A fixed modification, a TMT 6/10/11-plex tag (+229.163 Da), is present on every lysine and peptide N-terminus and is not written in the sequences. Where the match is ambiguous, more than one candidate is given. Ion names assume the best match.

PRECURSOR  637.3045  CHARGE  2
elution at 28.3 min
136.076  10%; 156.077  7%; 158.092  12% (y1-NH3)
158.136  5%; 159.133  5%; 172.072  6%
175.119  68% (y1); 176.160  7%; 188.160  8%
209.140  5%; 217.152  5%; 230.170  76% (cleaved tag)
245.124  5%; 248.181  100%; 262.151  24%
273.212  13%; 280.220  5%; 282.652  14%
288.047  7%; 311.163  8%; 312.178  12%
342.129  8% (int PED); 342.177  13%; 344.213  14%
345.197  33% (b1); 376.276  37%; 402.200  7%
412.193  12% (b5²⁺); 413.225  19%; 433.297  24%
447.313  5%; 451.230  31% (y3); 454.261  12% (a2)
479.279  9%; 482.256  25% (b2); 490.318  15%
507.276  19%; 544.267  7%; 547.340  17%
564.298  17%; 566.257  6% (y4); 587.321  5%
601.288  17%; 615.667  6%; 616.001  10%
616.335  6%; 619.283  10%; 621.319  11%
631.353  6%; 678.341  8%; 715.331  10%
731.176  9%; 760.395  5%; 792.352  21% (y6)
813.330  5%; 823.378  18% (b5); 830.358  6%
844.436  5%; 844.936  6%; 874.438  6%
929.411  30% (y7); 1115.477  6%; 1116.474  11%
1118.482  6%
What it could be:
1. DHPEDFER (very likely)
Molecular formula: C52[13C]4H81N14[15N]O19 | Bonds covered: 5 of 7 | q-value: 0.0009 | Observed mass: 1272.594 Da

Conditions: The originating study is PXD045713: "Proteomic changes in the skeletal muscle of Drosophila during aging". Species sampled: Drosophila melanogaster. The peptides come from proteins digested with trypsin. The instrument in this experiment was Orbitrap Fusion; ions were fragmented by HCD.